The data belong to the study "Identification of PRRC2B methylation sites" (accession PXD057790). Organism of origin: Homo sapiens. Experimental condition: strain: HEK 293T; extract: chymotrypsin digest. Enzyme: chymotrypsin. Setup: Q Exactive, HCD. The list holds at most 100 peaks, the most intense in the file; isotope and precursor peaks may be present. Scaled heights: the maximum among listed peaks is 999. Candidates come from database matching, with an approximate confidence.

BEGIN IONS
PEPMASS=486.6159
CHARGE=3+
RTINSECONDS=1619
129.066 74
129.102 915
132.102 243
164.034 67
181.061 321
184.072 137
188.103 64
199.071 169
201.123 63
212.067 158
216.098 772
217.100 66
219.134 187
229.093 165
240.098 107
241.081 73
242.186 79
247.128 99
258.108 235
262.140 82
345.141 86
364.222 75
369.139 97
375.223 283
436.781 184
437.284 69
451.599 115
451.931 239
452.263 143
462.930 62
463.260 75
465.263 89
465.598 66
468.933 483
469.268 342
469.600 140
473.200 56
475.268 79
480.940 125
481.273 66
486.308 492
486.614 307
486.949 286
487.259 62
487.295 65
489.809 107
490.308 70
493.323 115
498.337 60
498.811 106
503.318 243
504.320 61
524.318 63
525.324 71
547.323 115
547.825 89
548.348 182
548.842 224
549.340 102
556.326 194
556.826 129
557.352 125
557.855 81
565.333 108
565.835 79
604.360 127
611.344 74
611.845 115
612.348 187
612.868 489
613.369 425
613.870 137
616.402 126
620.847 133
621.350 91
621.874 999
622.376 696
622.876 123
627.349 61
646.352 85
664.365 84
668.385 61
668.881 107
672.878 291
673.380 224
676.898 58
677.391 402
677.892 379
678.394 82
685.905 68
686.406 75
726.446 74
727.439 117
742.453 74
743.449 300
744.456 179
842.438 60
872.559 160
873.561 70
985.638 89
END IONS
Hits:
1. SQEQIKQIKKDL: secure, 99%
Mods: none
Chemical formula: C63H112N18O21
Intensity explained: 53%
Bonds covered: 10 of 11
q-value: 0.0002
Measured neutral mass: 1456.826 Da
Peak assignments: 132.102 -> y1, 188.103 -> a2, 199.071 -> b2-NH3, 216.098 -> b2, 217.100 -> b2 M+1, 240.098 -> int QE-H2O, 242.186 -> int IK, 247.128 -> y2, 258.108 -> int QE, 345.141 -> b3, 364.222 -> y6-NH3^2, 375.223 -> y3, 436.781 -> y7^2, 437.284 -> y7^2 M+1, 473.200 -> b4, 480.940 -> precursor-NH3^3, 481.273 -> precursor-NH3^3 M+1, 486.614 -> precursor^3, 486.949 -> precursor^3 M+1, 493.323 -> y8^2, 498.337 -> int KQIK, 503.318 -> y4, 504.320 -> y4 M+1, 548.348 -> y9-H2O^2, 548.842 -> y9-NH3^2, 549.340 -> y9-NH3^2 M+1, 557.352 -> y9^2, 557.855 -> y9^2 M+1, 612.868 -> y10-H2O^2, 613.369 -> y10-H2O^2 M+1, 613.870 -> y10-H2O^2 M+2, 616.402 -> y5, 621.874 -> y10^2, 622.376 -> y10^2 M+1, 622.876 -> y10^2 M+2, 676.898 -> y11-H2O^2, 677.391 -> y11-NH3^2, 677.892 -> y11-NH3^2 M+1, 678.394 -> y11-NH3^2 M+2, 685.905 -> y11^2, 686.406 -> y11^2 M+1, 726.446 -> y6-H2O, 727.439 -> y6-NH3, 842.438 -> b7, 872.559 -> y7, 873.561 -> y7 M+1, 985.638 -> y8